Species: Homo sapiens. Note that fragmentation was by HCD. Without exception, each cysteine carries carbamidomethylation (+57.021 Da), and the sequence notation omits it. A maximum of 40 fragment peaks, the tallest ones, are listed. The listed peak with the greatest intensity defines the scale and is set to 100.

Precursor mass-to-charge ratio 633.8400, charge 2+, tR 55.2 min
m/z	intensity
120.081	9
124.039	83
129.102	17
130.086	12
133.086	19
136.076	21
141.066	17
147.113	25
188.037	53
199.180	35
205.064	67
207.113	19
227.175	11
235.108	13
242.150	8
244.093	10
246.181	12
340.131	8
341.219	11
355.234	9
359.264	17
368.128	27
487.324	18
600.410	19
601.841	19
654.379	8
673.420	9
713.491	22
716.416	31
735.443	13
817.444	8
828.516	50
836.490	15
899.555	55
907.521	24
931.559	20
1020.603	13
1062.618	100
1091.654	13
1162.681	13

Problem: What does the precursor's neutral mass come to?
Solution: The m/z less the proton mass (1.00728), all multiplied by 2, is 1265.665 Da.

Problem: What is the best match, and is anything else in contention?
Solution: GM[Oxidation]YADLLQLVK, very strong

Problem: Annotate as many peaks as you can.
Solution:
ion	m/z
y1-H2O	129.10
y1-NH3	130.09
Y immonium	136.08
b2-CH4SO	141.07
y1	147.11
internal LL-CO	199.18
b2	205.06
internal YA-CO	207.11
internal LL	227.18
internal YA	235.11
internal LQ	242.15
y2	246.18
a3	340.13
internal QLV	341.22
internal LLQ	355.23
y3	359.26
b3	368.13
y4	487.32
y5	600.41
parent-CH4SO++	601.84
y6	713.49
y7	828.52
y8	899.56
y9	1062.62

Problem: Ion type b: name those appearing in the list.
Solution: b2 and b3.

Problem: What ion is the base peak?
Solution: Ion: y9. m/z: 1062.618. Corresponds to the last 9 residues (YADLLQLVK), charge 1+.

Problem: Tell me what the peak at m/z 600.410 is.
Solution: The signal at m/z 600.410 corresponds to y5, namely the last 5 residues (LQLVK), charge 1+.

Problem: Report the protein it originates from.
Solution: BPI fold-containing family B member 1 (BPIFB1, Q8TDL5), residues 210 to 220.